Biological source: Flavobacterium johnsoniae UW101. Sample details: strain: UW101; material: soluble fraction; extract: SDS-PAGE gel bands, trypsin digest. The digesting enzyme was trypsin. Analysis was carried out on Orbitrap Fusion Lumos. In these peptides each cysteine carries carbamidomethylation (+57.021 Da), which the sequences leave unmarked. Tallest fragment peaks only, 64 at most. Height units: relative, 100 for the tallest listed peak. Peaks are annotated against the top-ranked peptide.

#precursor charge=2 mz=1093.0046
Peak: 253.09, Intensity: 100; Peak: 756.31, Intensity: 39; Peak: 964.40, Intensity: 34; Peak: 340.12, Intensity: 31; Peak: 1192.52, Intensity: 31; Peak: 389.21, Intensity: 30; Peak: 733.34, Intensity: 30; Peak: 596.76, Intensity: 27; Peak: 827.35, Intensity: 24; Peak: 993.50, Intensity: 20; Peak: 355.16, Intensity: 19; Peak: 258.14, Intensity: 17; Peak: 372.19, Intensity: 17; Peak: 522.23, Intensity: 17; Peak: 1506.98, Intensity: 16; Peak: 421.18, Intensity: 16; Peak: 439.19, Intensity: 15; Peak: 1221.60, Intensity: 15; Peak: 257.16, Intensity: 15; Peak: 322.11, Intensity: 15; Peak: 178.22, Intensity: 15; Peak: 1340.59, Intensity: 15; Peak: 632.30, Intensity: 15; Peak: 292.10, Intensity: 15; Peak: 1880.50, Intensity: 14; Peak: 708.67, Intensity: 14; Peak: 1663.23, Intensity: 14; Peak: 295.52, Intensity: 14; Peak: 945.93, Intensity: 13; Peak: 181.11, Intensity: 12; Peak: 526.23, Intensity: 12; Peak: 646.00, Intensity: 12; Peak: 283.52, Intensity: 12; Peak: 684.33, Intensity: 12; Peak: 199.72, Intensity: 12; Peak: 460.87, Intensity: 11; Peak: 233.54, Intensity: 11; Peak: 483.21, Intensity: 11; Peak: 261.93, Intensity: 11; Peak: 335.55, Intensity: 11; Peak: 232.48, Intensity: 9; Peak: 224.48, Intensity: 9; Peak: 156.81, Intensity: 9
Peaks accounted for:
253.09: b2
257.16: y2-H2O
258.14: y2-NH3
322.11: b3-H2O
340.12: b3
372.19: y3-NH3
389.21: y3
421.18: b4-H2O
439.19: b4
522.23: b5-H2O
596.76: b11²⁺
632.30: y5
733.34: y6
756.31: b7
827.35: b8
964.40: b9
993.50: y8
1192.52: b11
1221.60: y10
Leading candidate: HDSVTTDAHLDFITNENQK
Confidence: very high, 99%
Mods: none | Chemical formula: C92H141N27O35 | Share of listed intensity explained: 63% | Protein match: DUF2520 domain-containing protein (Fjoh_2952, A5FFP1) | Taxon: Flavobacterium johnsoniae | Neutral mass: 2183.995 Da | Order not shown by the fragments: H1-D2, T5-D7, L10-D11, F12-I13, N15-E16, N17-K19